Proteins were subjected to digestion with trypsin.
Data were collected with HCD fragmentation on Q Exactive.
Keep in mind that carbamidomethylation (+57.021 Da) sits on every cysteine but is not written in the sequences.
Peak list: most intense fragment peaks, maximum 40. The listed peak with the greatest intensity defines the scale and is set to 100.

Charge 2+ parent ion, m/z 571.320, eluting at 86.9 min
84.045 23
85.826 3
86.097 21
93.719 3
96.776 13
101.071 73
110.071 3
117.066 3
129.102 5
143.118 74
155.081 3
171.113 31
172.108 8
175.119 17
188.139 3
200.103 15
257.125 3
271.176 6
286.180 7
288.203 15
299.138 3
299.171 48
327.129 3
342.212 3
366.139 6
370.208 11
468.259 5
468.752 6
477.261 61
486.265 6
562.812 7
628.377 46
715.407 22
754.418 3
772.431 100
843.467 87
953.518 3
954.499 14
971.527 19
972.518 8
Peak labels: 175.119 y1; 288.203 y2; 628.377 y6; 715.407 y7; 772.431 y8; 843.467 y9; 971.527 y10; 486.265 y10++; 171.113 b2; 299.171 b3; 370.208 b4; 754.418 y8-H2O; 953.518 y10-H2O; 954.499 y10-NH3; 477.261 y10-H2O++; 143.118 a2; 271.176 a3; 342.212 a4; 155.081 int(GP); 172.108 int(QA-CO); 200.103 int(QA); 257.125 int(QAG); 84.045 imm Q-NH3; 86.097 imm L/I; 101.071 imm Q
Putative IDs:
1. GIQAGSGPSVIR: 0.99
Intensity explained: 90% | Cleavages seen: 7 of 11 | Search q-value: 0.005 | Neutral mass: 1140.625 Da | Termini: one end was not made by the enzyme | Residues the ladder does not order: G1-I2, G7-V10